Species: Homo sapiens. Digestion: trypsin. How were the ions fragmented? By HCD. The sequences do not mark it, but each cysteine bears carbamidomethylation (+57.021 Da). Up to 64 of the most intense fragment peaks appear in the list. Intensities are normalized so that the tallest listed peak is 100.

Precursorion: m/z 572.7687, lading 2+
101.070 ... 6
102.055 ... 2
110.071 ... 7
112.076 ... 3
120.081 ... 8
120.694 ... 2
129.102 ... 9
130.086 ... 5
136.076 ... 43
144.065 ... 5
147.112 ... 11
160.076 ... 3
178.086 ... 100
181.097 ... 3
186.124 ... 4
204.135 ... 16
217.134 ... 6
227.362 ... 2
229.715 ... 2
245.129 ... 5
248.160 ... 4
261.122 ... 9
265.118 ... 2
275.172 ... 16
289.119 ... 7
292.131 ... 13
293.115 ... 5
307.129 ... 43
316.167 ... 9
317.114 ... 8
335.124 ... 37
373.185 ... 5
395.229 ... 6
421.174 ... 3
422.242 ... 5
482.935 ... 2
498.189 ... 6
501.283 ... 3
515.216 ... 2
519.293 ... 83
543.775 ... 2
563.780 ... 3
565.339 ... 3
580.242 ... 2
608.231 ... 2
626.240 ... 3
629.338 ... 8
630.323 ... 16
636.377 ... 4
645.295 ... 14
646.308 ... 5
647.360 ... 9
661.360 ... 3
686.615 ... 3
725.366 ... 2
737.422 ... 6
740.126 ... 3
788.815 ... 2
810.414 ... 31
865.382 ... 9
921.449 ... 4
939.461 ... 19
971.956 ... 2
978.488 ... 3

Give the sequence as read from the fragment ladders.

Converting the precursor at m/z 572.7687 (2+) to neutral mass gives 1143.523 Da.

y series, read from the C-terminus, starting from water plus a proton (19.018):
y1 147.112: +128.094 = K
y2 204.135: +57.023 = G
y3 275.172: +71.037 = A
y4 422.242: +147.070 = F
y5 519.293: +97.051 = P
y6 647.360: +128.067 = Q
y7 810.414: +163.054 = Y
y8 939.461: +129.047 = E
From the final y ion to the whole peptide (MH+): 205.07 = Y with the terminal +42.01

b series read N-terminus first; origin at a proton (1.007):
b(n) 335.124: +334.117 = residues left unassigned
b(n) 498.189: +163.065 = Y
b(n) 626.240: +128.051 = Q

Sequence matched: [Acetyl]-YEYQPFAGK (theoretical mass 1143.524 Da).

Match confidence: very high, 99%
Annotation:
imm. Q: 101.070
imm. E: 102.055
imm. F: 120.081
y1-H2O: 129.102
y1-NH3: 130.086
imm. Y: 136.076
y1: 147.112
a1: 178.086
y2-H2O: 186.124
y2: 204.135
internal PF-CO: 217.134
internal PF: 245.129
internal EY-CO: 265.118
y3: 275.172
internal YQ: 292.131
internal EY: 293.115
a2: 307.129
internal PFA: 316.167
b2-H2O: 317.114
b2: 335.124
internal QPF: 373.185
internal EYQ: 421.174
y4: 422.242
b3: 498.189
y5: 519.293
b4-H2O: 608.231
b4: 626.240
y6-NH3: 630.323
y6: 647.360
y7: 810.414
y8-H2O: 921.449
y8: 939.461
Probably mixed in: RANSTDYGLTAAVFTK (3+, m/z 572.30): y2 248.160, y3 395.229, y5 565.339, y6 636.377, b6 645.295, y7 737.422, b8 865.382